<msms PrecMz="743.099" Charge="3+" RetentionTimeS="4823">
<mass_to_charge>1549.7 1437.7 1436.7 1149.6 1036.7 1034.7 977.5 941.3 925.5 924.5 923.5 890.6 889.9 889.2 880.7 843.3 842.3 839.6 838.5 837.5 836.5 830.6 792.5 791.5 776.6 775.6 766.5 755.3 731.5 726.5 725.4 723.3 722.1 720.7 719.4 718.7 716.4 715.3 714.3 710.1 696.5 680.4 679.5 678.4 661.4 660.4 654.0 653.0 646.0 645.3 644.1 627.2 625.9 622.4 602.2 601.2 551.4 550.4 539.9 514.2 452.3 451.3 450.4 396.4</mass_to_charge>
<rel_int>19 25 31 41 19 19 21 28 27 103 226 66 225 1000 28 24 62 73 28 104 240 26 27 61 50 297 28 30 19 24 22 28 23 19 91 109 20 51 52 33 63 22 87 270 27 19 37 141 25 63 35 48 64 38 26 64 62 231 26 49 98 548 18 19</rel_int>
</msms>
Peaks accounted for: 451.3 (y_1), 452.3 (y_1 isotope), 539.9 (y_7++), 550.4 (y_2), 551.4 (y_2 isotope), 622.4 (b_3), 625.9 (b_9++), 653.0 (y_9++), 660.4 (y_3-H2O), 661.4 (y_3-NH3), 678.4 (y_3), 679.5 (y_3 isotope), 696.5 (y_10++), 718.7 (b_11++), 723.3 (b_4), 766.5 (b_12-H2O++), 775.6 (b_12++), 791.5 (y_4), 792.5 (y_4 isotope), 830.6 (b_13-H2O++), 836.5 (b_5), 837.5 (b_5 isotope), 839.6 (b_13++), 889.2 (b_14++), 923.5 (b_6), 924.5 (b_6 isotope), 977.5 (y_6), 1149.6 (b_8), 1436.7 (b_11), 1437.7 (b_11 isotope)
Leading candidate: (+304.21)-GLFTISPETGEIQVK(+304.21) (confident, 99%)
Chemical formula: C89[13C]14H169N19[15N]4O30
Theoretical neutral mass: 2226.2757 Da
Intensity explained: 75%
Bonds covered: 10 of 14
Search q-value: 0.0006
Species: Homo sapiens
Measured neutral mass: 2226.275 Da

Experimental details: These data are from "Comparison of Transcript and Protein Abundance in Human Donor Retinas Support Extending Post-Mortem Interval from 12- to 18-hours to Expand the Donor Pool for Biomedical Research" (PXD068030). Material from Homo sapiens was analysed. Recorded for this sample: material: retina (macular punch inferior to fovea); mixed in multiplex: post-mortem interval 12 h and 18 h, 7 donors; fraction: high pH fraction 31% acetonitrile. The peptides result from digestion with trypsin. Instrument: Orbitrap Eclipse; fragmentation: CID. Low-resolution MS/MS; allow 0.5 m/z on fragment masses.